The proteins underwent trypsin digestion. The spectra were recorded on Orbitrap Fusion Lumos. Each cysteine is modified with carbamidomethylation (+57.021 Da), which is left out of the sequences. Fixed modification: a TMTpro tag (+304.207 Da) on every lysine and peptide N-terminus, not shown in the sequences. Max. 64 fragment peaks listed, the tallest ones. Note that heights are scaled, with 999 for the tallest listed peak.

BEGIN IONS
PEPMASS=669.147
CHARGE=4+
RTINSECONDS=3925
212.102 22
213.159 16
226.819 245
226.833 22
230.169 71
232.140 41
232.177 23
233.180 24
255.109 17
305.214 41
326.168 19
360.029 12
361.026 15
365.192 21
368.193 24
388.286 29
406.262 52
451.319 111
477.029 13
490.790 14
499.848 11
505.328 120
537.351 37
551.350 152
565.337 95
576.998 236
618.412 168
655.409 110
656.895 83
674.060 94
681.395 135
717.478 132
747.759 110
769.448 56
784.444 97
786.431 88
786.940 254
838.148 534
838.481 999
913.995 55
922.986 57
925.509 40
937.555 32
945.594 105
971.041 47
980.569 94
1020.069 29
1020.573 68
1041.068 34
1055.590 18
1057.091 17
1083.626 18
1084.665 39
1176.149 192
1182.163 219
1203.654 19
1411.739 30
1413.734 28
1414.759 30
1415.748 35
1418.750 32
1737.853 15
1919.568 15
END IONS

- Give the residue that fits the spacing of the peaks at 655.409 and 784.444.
  It works out to 129.035, which fits glutamate (E) (residue mass 129.043).

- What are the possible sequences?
  1) TVIVLDRPNPAGRPVEGFK	0.99

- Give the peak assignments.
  {"451.319": "y1", "655.409": "y3", "784.444": "y4", "980.569": "y6", "490.790": "y6(2+)", "681.395": "y10(2+)", "786.940": "y12(2+)", "576.998": "y13(3+)", "406.262": "b1", "505.328": "b2", "618.412": "b3", "717.478": "b4", "945.594": "b6", "551.350": "b7(2+)", "656.895": "b9(2+)", "769.448": "b12(2+)", "565.337": "b13(3+)", "913.995": "y14-NH3(2+)", "1020.069": "y16-NH3(2+)", "1084.665": "b7-NH3", "326.168": "internal PVE", "305.214": "cleaved tag", "1020.573": "y16-NH3(2+) isotope"}

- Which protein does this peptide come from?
  Putative membrane protein (Bd0152, Q6MRD6), residues 134 to 152.

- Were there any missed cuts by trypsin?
  It has none.

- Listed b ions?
  b1, b2, b3, b4, b6, b7, b9, b12 and b13.